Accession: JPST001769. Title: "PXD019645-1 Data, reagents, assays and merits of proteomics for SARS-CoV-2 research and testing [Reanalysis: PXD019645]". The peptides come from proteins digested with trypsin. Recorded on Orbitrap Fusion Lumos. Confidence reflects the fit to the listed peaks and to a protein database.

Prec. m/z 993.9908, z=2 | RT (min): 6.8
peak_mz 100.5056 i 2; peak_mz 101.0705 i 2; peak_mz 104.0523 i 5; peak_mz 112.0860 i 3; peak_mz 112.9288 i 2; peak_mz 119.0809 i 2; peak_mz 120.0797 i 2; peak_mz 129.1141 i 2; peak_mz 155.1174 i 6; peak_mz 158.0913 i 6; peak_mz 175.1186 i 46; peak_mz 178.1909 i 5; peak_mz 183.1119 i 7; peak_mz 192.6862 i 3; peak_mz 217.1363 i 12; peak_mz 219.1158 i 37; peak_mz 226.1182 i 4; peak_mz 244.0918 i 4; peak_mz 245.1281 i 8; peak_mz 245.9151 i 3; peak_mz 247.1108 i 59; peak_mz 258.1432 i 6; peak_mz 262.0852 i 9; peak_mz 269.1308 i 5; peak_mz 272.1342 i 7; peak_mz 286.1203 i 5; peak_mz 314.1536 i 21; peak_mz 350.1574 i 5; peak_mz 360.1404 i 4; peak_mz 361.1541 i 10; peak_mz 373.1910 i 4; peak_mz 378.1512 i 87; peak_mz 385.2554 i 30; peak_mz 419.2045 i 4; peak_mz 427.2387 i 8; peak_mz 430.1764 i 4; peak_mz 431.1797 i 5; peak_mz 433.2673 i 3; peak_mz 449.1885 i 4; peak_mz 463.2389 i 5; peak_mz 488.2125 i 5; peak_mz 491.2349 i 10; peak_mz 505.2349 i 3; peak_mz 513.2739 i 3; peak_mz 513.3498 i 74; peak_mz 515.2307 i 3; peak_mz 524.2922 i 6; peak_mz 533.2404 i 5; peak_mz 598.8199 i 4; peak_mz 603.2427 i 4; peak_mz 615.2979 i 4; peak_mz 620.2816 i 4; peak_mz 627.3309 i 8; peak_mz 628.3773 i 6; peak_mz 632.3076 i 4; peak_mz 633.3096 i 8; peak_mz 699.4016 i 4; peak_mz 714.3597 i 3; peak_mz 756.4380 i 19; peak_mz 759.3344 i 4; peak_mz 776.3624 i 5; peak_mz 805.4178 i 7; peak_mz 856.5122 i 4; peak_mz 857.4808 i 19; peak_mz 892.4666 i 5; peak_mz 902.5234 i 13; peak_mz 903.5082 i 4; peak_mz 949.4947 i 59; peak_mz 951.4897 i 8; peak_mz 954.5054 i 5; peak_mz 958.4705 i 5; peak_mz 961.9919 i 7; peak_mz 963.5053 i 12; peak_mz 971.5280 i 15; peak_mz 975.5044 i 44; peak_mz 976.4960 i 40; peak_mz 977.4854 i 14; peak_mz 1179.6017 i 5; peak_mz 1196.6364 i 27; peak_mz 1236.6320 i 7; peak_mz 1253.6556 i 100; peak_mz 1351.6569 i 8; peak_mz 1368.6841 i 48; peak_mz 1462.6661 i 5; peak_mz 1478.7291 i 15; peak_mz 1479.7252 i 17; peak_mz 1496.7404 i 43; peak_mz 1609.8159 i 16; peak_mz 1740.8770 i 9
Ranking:
1) M(+15.99)VMIQDGPQNTGADKPLR [very strong, 99%]
Chemical formula: C82H139N25O28S2
Calculated monoisotopic mass: 1985.9663 Da
Precursor mass error: +0.4 ppm
Explained intensity: 68%
Bond coverage: 13 of 17
Observed mass: 1985.967 Da
Order not fixed by the main ion series: M1-V2, P8-Q9, G12-A13, P16-L17
Interpreted peaks:
101.0705  Q immonium
104.0523  M immonium
112.0860  R-NH3 immonium
129.1141  R immonium
158.0913  y1-NH3
175.1186  y1
183.1119  b2-CH4SO
219.1158  a2
226.1182  internal PQ
244.0918  internal QD
247.1108  b2
314.1536  b3-CH4SO
350.1574  a3
360.1404  b3-H2O
373.1910  internal MIQ
378.1512  b3
385.2554  y3
427.2387  b4-CH4SO
463.2389  a4
491.2349  b4
513.3498  y4
598.8199  y11^2
627.3309  y12^2
628.3773  y5
756.4380  y7
805.4178  y15^2
857.4808  y8
954.5054  y9-NH3
961.9919  precursor-CH4SO^2
971.5280  y9
1179.6017  y11-NH3
1196.6364  y11
1236.6320  y12-NH3
1253.6556  y12
1351.6569  y13-NH3
1368.6841  y13
1478.7291  y14-H2O
1479.7252  y14-NH3
1496.7404  y14
1609.8159  y15
1740.8770  y16